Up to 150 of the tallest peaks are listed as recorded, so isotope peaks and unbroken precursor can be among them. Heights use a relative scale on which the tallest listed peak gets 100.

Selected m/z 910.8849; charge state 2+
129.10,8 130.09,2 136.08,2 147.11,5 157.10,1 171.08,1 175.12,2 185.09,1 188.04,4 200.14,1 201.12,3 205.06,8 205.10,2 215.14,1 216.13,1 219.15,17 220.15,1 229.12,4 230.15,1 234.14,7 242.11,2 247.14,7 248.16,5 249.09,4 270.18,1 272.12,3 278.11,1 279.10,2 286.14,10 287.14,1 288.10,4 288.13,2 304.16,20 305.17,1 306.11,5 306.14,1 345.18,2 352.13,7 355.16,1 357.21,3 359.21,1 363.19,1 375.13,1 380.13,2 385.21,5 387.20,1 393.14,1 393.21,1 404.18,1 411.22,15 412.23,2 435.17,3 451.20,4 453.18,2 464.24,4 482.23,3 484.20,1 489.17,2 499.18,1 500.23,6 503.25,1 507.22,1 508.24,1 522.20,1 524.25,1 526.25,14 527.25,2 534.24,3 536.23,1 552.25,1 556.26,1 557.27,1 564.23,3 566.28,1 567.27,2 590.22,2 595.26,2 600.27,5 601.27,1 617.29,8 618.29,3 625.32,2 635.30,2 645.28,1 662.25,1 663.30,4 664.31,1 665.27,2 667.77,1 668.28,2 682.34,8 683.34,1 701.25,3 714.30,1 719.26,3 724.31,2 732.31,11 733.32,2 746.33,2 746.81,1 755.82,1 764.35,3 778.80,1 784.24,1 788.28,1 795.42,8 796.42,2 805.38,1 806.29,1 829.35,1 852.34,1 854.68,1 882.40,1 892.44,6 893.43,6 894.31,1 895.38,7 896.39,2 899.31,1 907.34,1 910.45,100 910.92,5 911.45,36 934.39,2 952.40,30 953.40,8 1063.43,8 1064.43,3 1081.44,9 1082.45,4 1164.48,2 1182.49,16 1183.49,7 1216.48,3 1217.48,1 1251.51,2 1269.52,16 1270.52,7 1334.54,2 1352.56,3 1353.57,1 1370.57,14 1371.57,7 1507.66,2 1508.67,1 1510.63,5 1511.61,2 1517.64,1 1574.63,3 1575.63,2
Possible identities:
1. VFGM[+15.9949]TSTEGYDH[+15.9949]TESK | 90%
PTMs: oxidation on M4 and oxidation on H12
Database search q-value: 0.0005
Protein: Flavodoxin-like domain-containing protein (PTTT1_LOCUS35102, A0A8J9X989)
Protein positions: 154-169
Order taken from the database: V1-F2
Fragment matches: y1-H2O = 129.10 | y1-NH3 = 130.09 | imm(Y) = 136.08 | y1 = 147.11 | GM[+15.9949] internal = 205.06 | FG internal = 205.10 | y2-H2O = 216.13 | a2 = 219.15 | a2 isotope = 220.15 | y2 = 234.14 | b2 = 247.14 | M[+15.9949]T internal = 249.09 | YD internal = 279.10 | GM[+15.9949]T-H2O internal = 288.10 | b3 = 304.16 | b3 isotope = 305.17 | GM[+15.9949]T internal = 306.11 | y3-H2O = 345.18 | FGM[+15.9949] internal = 352.13 | y3 = 363.19 | b4-CH4SO = 387.20 | b4 = 451.20 | FGM[+15.9949]T internal = 453.18 | y4 = 464.24 | GYDH[+15.9949] internal = 489.17 | DH[+15.9949]TE internal = 499.18 | a5 = 524.25 | b5-H2O = 534.24 | b5 = 552.25 | y5 = 617.29 | y5 isotope = 618.29 | y6-H2O = 714.30 | y6 = 732.31 | y6 isotope = 733.32 | y14-H2O²⁺ = 778.80 | y15-H2O²⁺ = 852.34 | y7 = 895.38 | y8-H2O = 934.39 | y8 = 952.40 | y8 isotope = 953.40 | y9-H2O = 1063.43 | y9-H2O isotope = 1064.43 | y9 = 1081.44 | y9 isotope = 1082.45 | y10-H2O = 1164.48 | y10 = 1182.49 | y10 isotope = 1183.49 | y11-H2O = 1251.51 | y11 = 1269.52 | y11 isotope = 1270.52 | y12-H2O = 1352.56 | y12-H2O isotope = 1353.57 | y12 = 1370.57 | y12 isotope = 1371.57 | y14-CH4SO = 1510.63 | y14 = 1574.63 | y14 isotope = 1575.63

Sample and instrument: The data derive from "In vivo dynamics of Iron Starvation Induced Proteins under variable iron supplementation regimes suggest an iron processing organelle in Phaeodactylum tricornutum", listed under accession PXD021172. The analysed material came from Phaeodactylum tricornutum. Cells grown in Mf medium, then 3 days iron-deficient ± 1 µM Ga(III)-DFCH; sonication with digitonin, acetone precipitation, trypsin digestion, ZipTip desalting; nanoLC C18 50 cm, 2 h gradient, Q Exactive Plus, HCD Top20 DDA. Sample conditions: material: cells. Protease: trypsin. Acquisition was done on Q Exactive Plus.